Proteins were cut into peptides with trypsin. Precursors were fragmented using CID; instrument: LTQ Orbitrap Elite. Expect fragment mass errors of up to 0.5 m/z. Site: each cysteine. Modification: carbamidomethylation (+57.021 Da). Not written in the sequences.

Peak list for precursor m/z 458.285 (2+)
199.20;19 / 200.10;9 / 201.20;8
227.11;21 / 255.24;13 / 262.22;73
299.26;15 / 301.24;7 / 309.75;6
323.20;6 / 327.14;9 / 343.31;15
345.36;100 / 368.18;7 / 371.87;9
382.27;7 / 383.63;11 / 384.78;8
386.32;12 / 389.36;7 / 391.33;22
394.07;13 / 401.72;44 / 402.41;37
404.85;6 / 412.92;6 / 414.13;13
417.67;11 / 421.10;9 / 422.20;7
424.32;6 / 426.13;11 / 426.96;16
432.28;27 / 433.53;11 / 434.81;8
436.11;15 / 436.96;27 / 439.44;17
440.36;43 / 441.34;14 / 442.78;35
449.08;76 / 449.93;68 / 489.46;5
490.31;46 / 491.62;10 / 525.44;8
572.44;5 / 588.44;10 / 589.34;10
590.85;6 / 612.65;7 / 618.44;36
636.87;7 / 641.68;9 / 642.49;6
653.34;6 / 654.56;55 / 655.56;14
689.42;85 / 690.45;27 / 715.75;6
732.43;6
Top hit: ILAKVESR, probability 99%
Modifications: none | Formula: C40H74N12O12 | Calculated mass: 914.5549 Da | Measured neutral mass: 914.555 Da | Order taken from the database: S7-R8
Ion assignments: 262.22 -> y2, 391.33 -> y3, 490.31 -> y4, 618.44 -> y5, 309.75 -> y5++, 689.42 -> y6, 345.36 -> y6++, 401.72 -> y7++, 227.11 -> b2, 525.44 -> b5, 654.56 -> b6, 199.20 -> a2, 449.08 -> precursor-H2O++, 655.56 -> b6 isotope, 690.45 -> y6 isotope